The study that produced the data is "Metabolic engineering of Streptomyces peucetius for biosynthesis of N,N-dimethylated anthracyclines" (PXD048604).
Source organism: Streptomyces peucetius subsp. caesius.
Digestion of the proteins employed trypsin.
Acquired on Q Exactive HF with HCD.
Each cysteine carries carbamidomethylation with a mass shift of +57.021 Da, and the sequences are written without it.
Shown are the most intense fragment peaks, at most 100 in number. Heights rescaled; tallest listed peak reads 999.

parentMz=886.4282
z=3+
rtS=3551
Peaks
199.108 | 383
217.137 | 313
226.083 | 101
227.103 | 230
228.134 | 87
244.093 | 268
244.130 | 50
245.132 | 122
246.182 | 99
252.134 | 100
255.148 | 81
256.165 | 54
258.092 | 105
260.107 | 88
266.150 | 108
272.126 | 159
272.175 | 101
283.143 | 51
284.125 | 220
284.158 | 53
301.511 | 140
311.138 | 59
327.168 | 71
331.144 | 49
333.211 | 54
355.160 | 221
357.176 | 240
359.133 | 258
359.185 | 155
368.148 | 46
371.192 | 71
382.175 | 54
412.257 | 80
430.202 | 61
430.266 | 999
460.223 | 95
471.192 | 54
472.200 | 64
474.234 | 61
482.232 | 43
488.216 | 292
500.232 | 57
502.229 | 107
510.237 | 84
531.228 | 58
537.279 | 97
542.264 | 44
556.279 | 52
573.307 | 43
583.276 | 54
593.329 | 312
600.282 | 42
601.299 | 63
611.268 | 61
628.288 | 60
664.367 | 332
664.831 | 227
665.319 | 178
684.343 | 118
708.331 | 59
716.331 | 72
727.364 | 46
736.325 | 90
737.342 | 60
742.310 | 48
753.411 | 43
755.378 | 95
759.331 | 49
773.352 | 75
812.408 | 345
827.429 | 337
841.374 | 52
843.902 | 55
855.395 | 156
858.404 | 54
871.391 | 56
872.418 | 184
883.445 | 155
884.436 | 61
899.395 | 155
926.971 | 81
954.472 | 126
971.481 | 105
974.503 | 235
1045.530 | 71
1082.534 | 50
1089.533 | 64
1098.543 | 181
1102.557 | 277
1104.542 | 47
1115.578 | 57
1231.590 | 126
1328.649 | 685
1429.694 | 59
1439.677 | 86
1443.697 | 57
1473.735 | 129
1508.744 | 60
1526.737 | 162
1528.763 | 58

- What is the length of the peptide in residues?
  It contains 24 residues.

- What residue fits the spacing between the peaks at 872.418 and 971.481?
  The match is valine (V): gap 99.063, residue mass 99.068.

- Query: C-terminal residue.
  K, lysine.

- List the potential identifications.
  MLNEIDGVVCPTPEGAFYAYPSVK
Match probability: 0.99

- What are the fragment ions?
  int(PT): 199.108
a2: 217.137
int(NE-H2O): 226.083
int(PE): 227.103
int(LN): 228.134
int(NE): 244.093
b2: 245.132
y2: 246.182
int(GVV): 256.165
int(CP): 258.092
int(VC): 260.107
int(DGV): 272.126
int(FY-CO): 283.143
int(PEG): 284.125
int(FY): 311.138
y3: 333.211
int(PEGA): 355.160
int(LNE): 357.176
int(DGVV): 371.192
int(AFY): 382.175
y4-H2O: 412.257
y4: 430.266
a4: 460.223
b4-NH3: 471.192
int(NEID): 472.200
b4: 488.216
int(PEGAF): 502.229
a5: 573.307
y5: 593.329
b5: 601.299
y6: 664.367
y12 2+: 664.831
b6: 716.331
y14-NH3 2+: 755.378
b7: 773.352
y7: 827.429
y15 2+: 843.902
b8-NH3: 855.395
b8: 872.418
y16-H2O 2+: 884.436
b9-NH3: 954.472
b9: 971.481
y8: 974.503
y9: 1045.530
y10: 1102.557
y11: 1231.590
y12: 1328.649
y13: 1429.694
y14-H2O: 1508.744
y14: 1526.737

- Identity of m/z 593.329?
  m/z 593.329 = y5; the last 5 residues (YPSVK), charge 1+.

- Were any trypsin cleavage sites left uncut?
  Zero missed sites.

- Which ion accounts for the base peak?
  The peak at m/z 430.266 comes from y4, that is, the last 4 residues (PSVK), charge 1+.

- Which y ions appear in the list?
  y2, y3, y4, y5, y6, y7, y8, y9, y10, y11, y12, y13, y14 and y15.